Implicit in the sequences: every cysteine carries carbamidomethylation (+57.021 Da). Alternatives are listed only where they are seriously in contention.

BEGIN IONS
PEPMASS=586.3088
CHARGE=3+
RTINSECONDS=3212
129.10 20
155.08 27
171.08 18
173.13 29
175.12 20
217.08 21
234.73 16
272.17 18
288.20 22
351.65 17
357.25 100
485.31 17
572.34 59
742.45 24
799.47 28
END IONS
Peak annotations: 357.25 is y3 | 485.31 is y5 | 572.34 is y6 | 742.45 is y8 | 799.47 is y9 | 217.08 is b2 | 129.10 is y1-H2O
Assignment: TDAATVEAAGAGGLSGAPLK
P(correct): 0.90
Other candidates: none in contention
Modified residues: none; Theoretical neutral mass: 1755.9003 Da; Matched intensity: 62%; Backbone bonds with an ion: 6 of 19; Protein: Dihydroorotate dehydrogenase (quinone) (pyrD, A0A147F7L2); Residues: 254-273; Precursor neutral mass: 1755.905 Da

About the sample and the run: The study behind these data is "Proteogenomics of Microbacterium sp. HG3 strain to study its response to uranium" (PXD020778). Sample from Microbacterium sp. Sample conditions: strain: HG3. The enzyme used for digestion was trypsin. These spectra were measured on Q Exactive HF.